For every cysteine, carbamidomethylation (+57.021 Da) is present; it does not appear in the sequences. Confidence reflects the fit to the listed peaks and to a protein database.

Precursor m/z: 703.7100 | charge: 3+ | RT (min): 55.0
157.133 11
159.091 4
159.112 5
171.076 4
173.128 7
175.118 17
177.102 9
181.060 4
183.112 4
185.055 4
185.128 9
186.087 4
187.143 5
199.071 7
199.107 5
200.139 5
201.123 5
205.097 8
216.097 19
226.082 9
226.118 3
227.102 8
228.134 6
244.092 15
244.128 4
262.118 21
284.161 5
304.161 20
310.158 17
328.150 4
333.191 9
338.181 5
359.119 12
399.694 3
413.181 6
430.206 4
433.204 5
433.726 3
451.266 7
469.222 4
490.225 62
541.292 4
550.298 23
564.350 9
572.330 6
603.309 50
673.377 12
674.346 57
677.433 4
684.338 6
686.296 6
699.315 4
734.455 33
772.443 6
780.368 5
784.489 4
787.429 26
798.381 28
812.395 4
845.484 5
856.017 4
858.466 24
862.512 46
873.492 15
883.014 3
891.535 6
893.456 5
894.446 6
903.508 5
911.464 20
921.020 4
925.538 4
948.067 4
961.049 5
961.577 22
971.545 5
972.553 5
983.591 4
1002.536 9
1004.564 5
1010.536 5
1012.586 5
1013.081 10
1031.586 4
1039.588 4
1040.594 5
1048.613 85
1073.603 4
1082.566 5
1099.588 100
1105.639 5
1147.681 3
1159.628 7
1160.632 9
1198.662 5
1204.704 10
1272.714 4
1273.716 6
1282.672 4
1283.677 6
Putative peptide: VTEK[+226.0776]NIVPETVTHLFR
ID confidence: 75%
Alternatives: none
Neutral mass: 2108.108 Da
Peak assignments:
a2 173.128
y1 175.118
b2-H2O 183.112
b2 201.123
PET internal 328.150
VTH internal 338.181
b5^2+ 399.694
VTHL internal 451.266
y9-H2O^2+ 541.292
y9^2+ 550.298
y4 572.330
y5 673.377
b4 684.338
TEK[+226.0776]N internal 699.315
y6 772.443
b5-H2O 780.368
b5 798.381
y7 873.492
b6-H2O 893.456
b6-NH3 894.446
b6 911.464
y8 1002.536
b7 1010.536
y9-NH3 1082.566
y9 1099.588
y10 1198.662

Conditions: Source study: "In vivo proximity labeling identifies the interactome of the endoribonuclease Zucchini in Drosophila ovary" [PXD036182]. The sample was sourced from Drosophila melanogaster. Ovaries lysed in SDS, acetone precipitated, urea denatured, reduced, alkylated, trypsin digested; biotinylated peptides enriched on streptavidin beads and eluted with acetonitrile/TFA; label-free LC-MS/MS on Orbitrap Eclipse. Protein digestion was performed with trypsin. Acquired on Orbitrap Eclipse with HCD.